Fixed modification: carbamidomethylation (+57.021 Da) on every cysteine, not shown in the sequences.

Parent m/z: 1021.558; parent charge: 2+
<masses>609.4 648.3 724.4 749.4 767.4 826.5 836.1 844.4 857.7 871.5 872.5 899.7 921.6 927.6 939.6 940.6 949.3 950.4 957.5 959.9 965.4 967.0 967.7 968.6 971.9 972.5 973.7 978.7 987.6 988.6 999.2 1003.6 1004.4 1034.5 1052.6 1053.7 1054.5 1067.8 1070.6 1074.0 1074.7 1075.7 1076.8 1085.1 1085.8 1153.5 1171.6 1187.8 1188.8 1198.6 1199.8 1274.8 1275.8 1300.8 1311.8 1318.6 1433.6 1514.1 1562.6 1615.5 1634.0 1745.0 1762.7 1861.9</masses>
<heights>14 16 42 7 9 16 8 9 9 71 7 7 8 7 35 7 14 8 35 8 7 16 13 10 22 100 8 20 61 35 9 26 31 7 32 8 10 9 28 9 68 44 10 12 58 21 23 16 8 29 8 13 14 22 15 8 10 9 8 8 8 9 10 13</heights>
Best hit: AKHAYSPSEVTEILRLAR isolated at M+1 (0.35); or K(+6.02)LFGYR(+6.02)PLVTMDEAVER(+6.02) (0.10)
More than one sequence is compatible with the scan.
Neutral mass: 2041.101 Da (M+1 peak)
Interpreted peaks for the leading candidate: 971.9: y8 | 1634.0: y14 | 921.6: y16^2+ | 1171.6: b11 | 1300.8: b12 | 1052.6: b10-H2O | 1153.5: b11-H2O | 1070.6: b10 or y9

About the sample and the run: The origin of the sample is Mus musculus. Conditions of this sample: strain: TtT/GF; material: cultured cells; silac mix: vehicle (light) and TGFβ (heavy); fraction: fraction 2. Proteolysis: trypsin. Data acquired on LTQ Orbitrap. MS2 resolution: low (0.5 m/z tolerance).